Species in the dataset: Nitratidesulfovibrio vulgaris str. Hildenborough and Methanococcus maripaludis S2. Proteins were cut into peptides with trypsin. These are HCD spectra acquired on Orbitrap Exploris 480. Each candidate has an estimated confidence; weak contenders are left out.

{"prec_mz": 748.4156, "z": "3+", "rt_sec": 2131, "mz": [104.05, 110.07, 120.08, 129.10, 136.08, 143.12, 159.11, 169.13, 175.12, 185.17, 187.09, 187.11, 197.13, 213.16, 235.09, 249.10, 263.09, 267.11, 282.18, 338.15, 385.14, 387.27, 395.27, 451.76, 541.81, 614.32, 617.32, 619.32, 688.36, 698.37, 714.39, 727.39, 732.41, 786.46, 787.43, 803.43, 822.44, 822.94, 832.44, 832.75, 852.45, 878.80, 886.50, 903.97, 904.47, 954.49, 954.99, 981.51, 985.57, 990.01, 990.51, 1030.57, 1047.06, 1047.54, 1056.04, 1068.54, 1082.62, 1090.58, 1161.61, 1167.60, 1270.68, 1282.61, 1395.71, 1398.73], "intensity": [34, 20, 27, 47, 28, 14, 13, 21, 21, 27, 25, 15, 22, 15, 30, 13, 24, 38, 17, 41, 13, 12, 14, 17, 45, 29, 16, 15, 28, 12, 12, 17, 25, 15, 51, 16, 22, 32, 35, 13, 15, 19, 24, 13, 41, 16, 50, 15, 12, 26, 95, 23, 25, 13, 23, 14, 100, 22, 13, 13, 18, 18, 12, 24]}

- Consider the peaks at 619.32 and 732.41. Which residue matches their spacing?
  It works out to 113.09, which fits leucine or isoleucine (L/I) (residue mass 113.08).

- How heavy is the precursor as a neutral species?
  2242.225 Da, where the mass equals 3 times (m/z − 1.00728).

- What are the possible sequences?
  EHAPIAILGAGMPVVVAHSFAR
Confidence: 99%
Runners-up: nothing close

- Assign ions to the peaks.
  104.05 Imm-M, 110.07 Imm-H, 120.08 Imm-F, 169.13 PV-CO internal, 175.12 y1, 197.13 PV internal, 249.10 b2-H2O, 267.11 b2, 282.18 API internal, 338.15 b3, 395.27 PIAI internal, 451.76 b9 2+, 541.81 y10 2+, 617.32 y5, 619.32 b6, 688.36 y6, 732.41 b7, 787.43 y7, 886.50 y8, 985.57 y9, 1030.57 b11, 1082.62 y10, 1161.61 b12, 1270.68 y12, 1398.73 y14

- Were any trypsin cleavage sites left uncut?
  None present.

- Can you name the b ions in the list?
  b2, b3, b6, b7, b9, b11 and b12.

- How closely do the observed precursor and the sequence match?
  The calculated m/z comes out at 748.4088, for an error of +9.1 ppm.

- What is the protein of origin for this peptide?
  3-isopropylmalate dehydratase small subunit (leuD, Q726X3, Nitratidesulfovibrio vulgaris), residues 68 to 89.